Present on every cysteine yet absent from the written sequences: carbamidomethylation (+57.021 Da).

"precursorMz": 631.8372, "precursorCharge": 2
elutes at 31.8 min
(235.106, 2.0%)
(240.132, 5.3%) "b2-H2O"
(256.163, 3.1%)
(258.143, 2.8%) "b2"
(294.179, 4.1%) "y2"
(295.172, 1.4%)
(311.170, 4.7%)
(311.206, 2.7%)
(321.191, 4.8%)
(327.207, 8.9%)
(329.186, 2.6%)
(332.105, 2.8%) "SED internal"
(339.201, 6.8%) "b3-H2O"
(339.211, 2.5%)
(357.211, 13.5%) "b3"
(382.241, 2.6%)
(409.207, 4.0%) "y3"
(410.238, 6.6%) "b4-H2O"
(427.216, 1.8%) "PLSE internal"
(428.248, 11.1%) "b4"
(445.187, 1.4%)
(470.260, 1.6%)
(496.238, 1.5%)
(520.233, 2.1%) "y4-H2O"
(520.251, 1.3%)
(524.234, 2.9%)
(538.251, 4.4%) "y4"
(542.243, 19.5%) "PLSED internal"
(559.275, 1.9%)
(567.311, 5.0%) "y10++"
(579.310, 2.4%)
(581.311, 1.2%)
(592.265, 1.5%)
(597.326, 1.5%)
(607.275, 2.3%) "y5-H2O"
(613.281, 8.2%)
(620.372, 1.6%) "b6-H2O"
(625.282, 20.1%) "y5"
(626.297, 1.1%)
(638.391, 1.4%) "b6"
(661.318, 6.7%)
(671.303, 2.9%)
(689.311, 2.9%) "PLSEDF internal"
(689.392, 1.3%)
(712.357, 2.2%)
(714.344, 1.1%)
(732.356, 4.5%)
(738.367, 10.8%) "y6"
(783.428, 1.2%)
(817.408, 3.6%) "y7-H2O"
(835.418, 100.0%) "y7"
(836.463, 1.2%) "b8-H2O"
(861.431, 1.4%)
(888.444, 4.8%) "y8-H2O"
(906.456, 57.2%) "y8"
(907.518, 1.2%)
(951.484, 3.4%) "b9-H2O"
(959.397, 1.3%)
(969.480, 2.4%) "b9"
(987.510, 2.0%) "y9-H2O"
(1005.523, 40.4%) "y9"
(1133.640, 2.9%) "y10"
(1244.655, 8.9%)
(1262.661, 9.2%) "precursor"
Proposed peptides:
1) EKVAPLSEDFK | 0.99
Precursor mass error: +3.5 ppm; Matched intensity: 79%; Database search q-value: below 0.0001

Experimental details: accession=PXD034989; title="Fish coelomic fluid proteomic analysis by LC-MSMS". The protein sample was treated with trypsin for digestion. The mass spectrometer was timsTOF Pro.